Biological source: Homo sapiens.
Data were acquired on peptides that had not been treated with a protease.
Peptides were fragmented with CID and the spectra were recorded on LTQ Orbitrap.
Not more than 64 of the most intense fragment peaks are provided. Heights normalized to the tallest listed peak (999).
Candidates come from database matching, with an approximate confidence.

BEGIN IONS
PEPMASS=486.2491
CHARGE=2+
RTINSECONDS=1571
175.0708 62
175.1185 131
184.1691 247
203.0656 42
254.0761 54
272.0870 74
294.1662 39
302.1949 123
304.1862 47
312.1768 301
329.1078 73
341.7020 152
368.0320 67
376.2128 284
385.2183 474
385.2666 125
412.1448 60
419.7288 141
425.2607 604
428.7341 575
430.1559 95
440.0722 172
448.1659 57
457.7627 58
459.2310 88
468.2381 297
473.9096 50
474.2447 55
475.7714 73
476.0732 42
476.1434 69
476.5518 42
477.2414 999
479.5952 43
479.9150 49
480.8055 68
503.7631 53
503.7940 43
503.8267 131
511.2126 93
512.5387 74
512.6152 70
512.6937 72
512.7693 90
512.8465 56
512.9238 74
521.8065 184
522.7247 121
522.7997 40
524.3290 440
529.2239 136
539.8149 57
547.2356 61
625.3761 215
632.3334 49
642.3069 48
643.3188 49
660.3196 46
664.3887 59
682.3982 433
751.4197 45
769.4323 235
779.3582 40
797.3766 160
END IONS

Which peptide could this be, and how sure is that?
DSSGTVLHR
Confidence: confident
Runners-up: none close

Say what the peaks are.
477.2414 = prec-H2O^2+, 425.2607 = y3, 428.7341 = y8^2+, 385.2183 = y7^2+, 524.3290 = y4, 682.3982 = y6, 312.1768 = y2, 376.2128 = y7-H2O^2+, 769.4323 = y7, 625.3761 = y5, 797.3766 = b8, 341.7020 = y6^2+, 419.7288 = y8-H2O^2+, 529.2239 = b6-H2O, 175.1185 = y1, 430.1559 = b5-H2O, 272.0870 = b3-H2O, 329.1078 = b4-H2O, 175.0708 = a2, 547.2356 = b6, 664.3887 = y6-H2O, 448.1659 = b5, 642.3069 = b7-H2O, 304.1862 = y5-H2O^2+, 660.3196 = b7, 751.4197 = y7-H2O, 203.0656 = b2, 294.1662 = y2-H2O

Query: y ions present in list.
y1, y2, y3, y4, y5, y6, y7 and y8.

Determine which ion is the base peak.
The m/z 477.2414 peak is prec-H2O^2+, meaning the whole peptide after loss of water.

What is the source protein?
Angiomotin-like protein 2 (AMOTL2, Q9Y2J4), residues 6 to 14.